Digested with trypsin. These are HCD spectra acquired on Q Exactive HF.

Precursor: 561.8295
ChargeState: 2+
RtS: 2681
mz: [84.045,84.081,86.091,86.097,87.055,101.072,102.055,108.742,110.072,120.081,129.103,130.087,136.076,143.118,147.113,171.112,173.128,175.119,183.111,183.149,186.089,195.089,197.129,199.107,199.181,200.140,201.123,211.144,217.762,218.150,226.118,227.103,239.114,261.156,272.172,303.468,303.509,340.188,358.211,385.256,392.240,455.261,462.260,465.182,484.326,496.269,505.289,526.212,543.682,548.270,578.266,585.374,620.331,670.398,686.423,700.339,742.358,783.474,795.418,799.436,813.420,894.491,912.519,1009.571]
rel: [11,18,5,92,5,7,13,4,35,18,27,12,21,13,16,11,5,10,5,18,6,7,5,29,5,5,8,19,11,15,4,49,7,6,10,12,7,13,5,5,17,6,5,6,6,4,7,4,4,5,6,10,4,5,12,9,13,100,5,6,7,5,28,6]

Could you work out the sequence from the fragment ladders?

In neutral form, the 2+ precursor at m/z 561.8295 has a mass of 1121.644 Da.

y ions in order from the C-terminus, measured from water plus a proton (19.018):
y1 175.119: +156.101 = R
y2 272.172: +97.053 = P
y3 385.256: +113.084 = L/I
y4 484.326: +99.070 = V
y5 585.374: +101.048 = T
y6 686.423: +101.049 = T
y7 783.474: +97.051 = P
y8 912.519: +129.045 = E
y9 1009.571: +97.052 = P
From the last y ion to the whole peptide (MH+): 113.08 = L/I

b fragments, read from the N-terminus, starting with one proton (1.007):
b2 211.144: +210.137 = possibly L/I + P
b3 340.188: +129.044 = E

Match: LPEPTTVLPR, calculated mass 1121.644 Da. These steps cannot tell L from I.

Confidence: 99%
Peak identities: imm(E-H2O) (84.045) | imm(L/I) (86.097) | imm(E) (102.055) | int PT-CO (171.112) | int TV-CO (173.128) | y1 (175.119) | int TV-H2O (183.111) | a2 (183.149) | int PT (199.107) | int TV (201.123) | b2 (211.144) | int PE (227.103) | y2 (272.172) | b3 (340.188) | y3 (385.256) | y7^2+ (392.240) | y4 (484.326) | y9^2+ (505.289) | y5 (585.374) | y6 (686.423) | y7 (783.474) | y8 (912.519) | y9 (1009.571)